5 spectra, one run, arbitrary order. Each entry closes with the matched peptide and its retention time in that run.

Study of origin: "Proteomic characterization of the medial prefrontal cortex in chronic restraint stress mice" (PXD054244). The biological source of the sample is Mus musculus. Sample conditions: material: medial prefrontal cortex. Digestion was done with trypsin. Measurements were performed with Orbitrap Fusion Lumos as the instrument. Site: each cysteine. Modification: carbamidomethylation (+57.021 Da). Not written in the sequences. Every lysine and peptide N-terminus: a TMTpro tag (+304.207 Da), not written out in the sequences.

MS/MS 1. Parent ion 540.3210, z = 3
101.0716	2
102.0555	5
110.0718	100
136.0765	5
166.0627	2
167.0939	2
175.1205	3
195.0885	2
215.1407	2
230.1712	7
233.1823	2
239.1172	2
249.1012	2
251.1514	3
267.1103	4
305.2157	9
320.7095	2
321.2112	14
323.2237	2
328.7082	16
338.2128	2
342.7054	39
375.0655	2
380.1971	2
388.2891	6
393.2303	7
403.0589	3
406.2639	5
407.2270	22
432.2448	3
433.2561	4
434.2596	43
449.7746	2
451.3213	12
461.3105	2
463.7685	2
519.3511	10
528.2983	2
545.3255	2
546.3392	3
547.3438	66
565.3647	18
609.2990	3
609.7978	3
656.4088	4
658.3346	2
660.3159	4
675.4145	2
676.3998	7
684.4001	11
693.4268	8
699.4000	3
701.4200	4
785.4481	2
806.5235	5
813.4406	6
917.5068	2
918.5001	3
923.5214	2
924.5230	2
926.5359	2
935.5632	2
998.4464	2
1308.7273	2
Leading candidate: EIHELQNK
ID confidence: 0.99
Peak labels:
m/z 110.0718: imm. H
m/z 547.3438: b_2
m/z 434.2596: b_1
m/z 342.7054: b_3^2+
m/z 407.2270: b_4^2+
m/z 565.3647: y_2
m/z 451.3213: y_1
m/z 684.4001: b_3
m/z 519.3511: a_2
m/z 305.2157: cleaved tag
m/z 693.4268: y_3
m/z 676.3998: y_3-NH3
m/z 813.4406: b_4
m/z 406.2639: a_1
m/z 102.0555: imm. E
m/z 656.4088: a_3
m/z 267.1103: internal HE
m/z 251.1514: internal IH
m/z 101.0716: imm. Q
m/z 463.7685: b_5^2+
m/z 675.4145: y_3-H2O
m/z 239.1172: internal HE-CO
m/z 380.1971: internal IHE
m/z 249.1012: internal HE-H2O
m/z 528.2983: y_6-NH3^2+
m/z 785.4481: a_4
m/z 926.5359: b_5
m/z 935.5632: y_5
Elution time: 25.6 minutes

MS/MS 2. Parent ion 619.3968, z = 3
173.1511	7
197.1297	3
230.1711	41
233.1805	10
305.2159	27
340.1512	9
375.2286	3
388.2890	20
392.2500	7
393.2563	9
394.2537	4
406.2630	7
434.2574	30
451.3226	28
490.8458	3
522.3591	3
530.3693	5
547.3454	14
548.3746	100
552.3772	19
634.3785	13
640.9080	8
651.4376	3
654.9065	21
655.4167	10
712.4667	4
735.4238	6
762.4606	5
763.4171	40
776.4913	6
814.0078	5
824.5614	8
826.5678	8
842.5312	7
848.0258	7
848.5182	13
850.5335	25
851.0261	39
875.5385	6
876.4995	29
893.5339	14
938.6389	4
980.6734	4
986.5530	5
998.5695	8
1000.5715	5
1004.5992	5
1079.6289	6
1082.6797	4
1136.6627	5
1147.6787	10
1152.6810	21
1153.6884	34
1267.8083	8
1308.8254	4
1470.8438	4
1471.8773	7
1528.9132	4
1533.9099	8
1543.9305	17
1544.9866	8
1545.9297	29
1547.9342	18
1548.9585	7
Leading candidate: ELSELKPK
ID confidence: 0.99
Peak labels:
m/z 548.3746: y_2
m/z 763.4171: b_4
m/z 434.2574: b_1
m/z 876.4995: b_5
m/z 451.3226: y_1
m/z 305.2159: cleaved tag
m/z 654.9065: b_6^2+
m/z 547.3454: b_2
m/z 634.3785: b_3
m/z 655.4167: y_6^2+
m/z 406.2630: a_1
m/z 735.4238: a_4
m/z 980.6734: y_3
m/z 1308.8254: b_6
m/z 490.8458: y_3^2+
Elution time: 33.8 minutes

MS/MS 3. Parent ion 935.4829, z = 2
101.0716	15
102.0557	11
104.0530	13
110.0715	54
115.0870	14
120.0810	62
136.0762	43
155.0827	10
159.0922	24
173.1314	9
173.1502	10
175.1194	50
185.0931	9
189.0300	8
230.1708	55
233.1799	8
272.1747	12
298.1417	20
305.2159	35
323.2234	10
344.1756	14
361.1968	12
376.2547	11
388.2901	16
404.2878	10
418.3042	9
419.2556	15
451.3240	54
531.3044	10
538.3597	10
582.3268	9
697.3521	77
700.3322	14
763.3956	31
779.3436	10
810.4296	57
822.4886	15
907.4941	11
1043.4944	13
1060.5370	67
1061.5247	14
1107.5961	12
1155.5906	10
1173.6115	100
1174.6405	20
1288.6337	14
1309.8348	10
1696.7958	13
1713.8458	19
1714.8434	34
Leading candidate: NYDIPAEMTGLWR
ID confidence: 0.99
Peak labels:
m/z 1173.6115: y_10
m/z 697.3521: b_3
m/z 1060.5370: y_9
m/z 810.4296: b_4
m/z 175.1194: y_1
m/z 136.0762: imm. Y
m/z 305.2159: cleaved tag
m/z 763.3956: y_6
m/z 159.0922: imm. W
m/z 298.1417: internal PAE
m/z 419.2556: b_1
m/z 344.1756: y_2-NH3
m/z 1288.6337: y_11
m/z 104.0530: imm. M
m/z 1043.4944: y_9-NH3
m/z 361.1968: y_2
m/z 102.0557: imm. E
m/z 907.4941: b_5
m/z 531.3044: y_4
m/z 1155.5906: y_10-H2O
m/z 582.3268: b_2
Elution time: 53.0 minutes

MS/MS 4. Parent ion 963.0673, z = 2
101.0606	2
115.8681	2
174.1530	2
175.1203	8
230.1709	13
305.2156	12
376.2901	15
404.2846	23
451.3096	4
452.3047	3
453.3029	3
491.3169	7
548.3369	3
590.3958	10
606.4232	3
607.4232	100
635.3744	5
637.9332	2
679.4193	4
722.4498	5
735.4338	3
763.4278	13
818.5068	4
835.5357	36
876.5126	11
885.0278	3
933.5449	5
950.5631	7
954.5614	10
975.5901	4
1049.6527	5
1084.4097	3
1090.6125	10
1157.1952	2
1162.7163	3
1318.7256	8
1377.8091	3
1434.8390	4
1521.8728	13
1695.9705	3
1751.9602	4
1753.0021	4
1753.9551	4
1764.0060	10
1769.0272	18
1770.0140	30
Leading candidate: VSGSQIVDIDKR
ID confidence: 0.90
Peak labels:
m/z 607.4232: y_2
m/z 835.5357: y_4
m/z 404.2846: b_1
m/z 376.2901: a_1
m/z 1521.8728: y_11
m/z 763.4278: b_5
m/z 305.2156: cleaved tag
m/z 876.5126: b_6
m/z 1090.6125: b_8
m/z 954.5614: precursor-NH3^2+
m/z 590.3958: y_2-NH3
m/z 175.1203: y_1
m/z 1318.7256: b_10
m/z 491.3169: b_2
m/z 950.5631: y_5
m/z 933.5449: y_5-NH3
m/z 635.3744: b_4
m/z 722.4498: y_3
m/z 1434.8390: y_10
m/z 818.5068: y_4-NH3
m/z 975.5901: b_7
m/z 1162.7163: y_7
m/z 735.4338: a_5
m/z 548.3369: b_3
m/z 1377.8091: y_9
Elution time: 32.2 minutes

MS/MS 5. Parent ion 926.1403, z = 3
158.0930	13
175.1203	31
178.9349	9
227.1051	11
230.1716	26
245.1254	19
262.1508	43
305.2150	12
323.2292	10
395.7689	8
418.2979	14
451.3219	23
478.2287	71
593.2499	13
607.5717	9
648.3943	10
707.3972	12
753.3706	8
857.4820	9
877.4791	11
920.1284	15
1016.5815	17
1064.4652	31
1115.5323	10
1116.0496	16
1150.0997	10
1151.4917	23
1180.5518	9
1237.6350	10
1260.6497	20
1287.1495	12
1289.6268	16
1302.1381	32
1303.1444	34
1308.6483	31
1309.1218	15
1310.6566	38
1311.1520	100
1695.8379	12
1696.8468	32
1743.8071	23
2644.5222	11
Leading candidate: LETTQRPGPEVLSPASSEDSESR
ID confidence: 0.99
Peak labels:
m/z 478.2287: y_4
m/z 262.1508: y_2
m/z 175.1203: y_1
m/z 1064.4652: y_10
m/z 1151.4917: y_11
m/z 1743.8071: y_17
m/z 245.1254: y_2-NH3
m/z 1016.5815: b_6-NH3
m/z 920.1284: precursor-H2O^3+
m/z 418.2979: b_1
m/z 593.2499: y_5
m/z 158.0930: y_1-NH3
m/z 305.2150: cleaved tag
m/z 707.3972: b_10^2+
m/z 877.4791: b_5
m/z 227.1051: internal PE
m/z 1115.5323: y_21^2+
m/z 1150.0997: b_19^2+
m/z 648.3943: b_3
Elution time: 30.2 minutes